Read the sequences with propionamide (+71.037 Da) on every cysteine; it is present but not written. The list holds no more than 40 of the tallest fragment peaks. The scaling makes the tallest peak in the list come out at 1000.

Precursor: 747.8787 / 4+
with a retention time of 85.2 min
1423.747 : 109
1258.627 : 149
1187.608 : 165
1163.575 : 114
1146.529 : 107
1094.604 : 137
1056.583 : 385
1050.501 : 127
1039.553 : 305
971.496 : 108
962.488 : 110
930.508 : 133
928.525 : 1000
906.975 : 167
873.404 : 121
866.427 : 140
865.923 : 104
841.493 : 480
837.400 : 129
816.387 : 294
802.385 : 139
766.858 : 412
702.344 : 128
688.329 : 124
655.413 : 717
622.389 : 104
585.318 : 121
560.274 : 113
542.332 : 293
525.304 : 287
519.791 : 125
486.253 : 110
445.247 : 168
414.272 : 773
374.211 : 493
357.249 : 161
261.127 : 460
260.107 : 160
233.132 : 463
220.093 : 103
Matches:
1. M(ox)LLADQGQSWKEEVVAMQSWLQGPLK | high
Elemental formula: C133H210N34O40S2; Calculated monoisotopic mass: 2987.4885 Da; Neutral mass: 2987.486 Da; Order taken from the database: M1-L2, G7-Q8, S9-W10, K11-E13, A16-M17, P24-K26
Fragment ions: 233.132 a2 | 260.107 int MQ | 261.127 b2 | 357.249 y3 | 374.211 b3 | 414.272 y4 | 445.247 b4 | 486.253 int KEEV | 519.791 y9-H2O 2+ | 525.304 y5-NH3 | 542.332 y5 | 560.274 b5 | 655.413 y6 | 688.329 b6 | 766.858 b13 2+ | 816.387 b14 2+ | 841.493 y7 | 865.923 b15 2+ | 866.427 b15 2+ 13C | 873.404 b8 | 928.525 y8 | 1039.553 y9-NH3 | 1056.583 y9 | 1146.529 b10

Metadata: Taxon: Bos taurus. Conditions of this sample: strain: German Holstein; material: kidney cortex and medulla; medium: total mixed ration, 15% crude protein. For digestion, trypsin was used. The measurements were made on Q Exactive HF.